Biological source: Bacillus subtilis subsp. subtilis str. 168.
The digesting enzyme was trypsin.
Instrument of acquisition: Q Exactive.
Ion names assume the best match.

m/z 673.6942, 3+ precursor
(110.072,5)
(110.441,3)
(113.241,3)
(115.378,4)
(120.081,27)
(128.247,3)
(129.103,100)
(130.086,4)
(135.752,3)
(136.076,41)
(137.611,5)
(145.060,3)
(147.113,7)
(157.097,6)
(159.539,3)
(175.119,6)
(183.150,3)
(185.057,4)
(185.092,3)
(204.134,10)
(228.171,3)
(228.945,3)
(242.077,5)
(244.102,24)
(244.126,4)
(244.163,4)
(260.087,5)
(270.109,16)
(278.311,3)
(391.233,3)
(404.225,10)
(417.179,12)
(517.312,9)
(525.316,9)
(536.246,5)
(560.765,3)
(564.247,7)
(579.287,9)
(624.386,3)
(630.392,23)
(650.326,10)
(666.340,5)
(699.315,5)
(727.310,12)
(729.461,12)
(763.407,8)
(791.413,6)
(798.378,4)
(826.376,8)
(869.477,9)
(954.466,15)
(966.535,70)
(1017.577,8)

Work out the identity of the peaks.
- 147.11: y1 +K
- 204.13: y2 +G
- 525.32: y5 +HAI
- 624.39: y6 +V
- 869.48: y9 +SGT
- 966.54: y10 +P
- 228.17: b2 +VK
- 791.41: b7
- 954.47: b8 +Y
- 129.10: y1-H2O
- 130.09: y1-NH3
- 270.11: PGD internal
- 417.18: PGDF internal
- 564.25: PGDFF internal
- 579.29: PSGTVH internal
- 727.31: PGDFFY internal
- 110.07: immonium H
- 120.08: immonium F
- 136.08: immonium Y

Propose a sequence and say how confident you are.
1. VKPGDFFYVPSGTVHAIGK (almost certain, 99%)

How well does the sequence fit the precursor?
The theoretical m/z is 673.6948, which gives an error of -0.9 ppm.

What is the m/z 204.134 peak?
m/z 204.134 is y2: the last 2 residues (GK), charge 1+.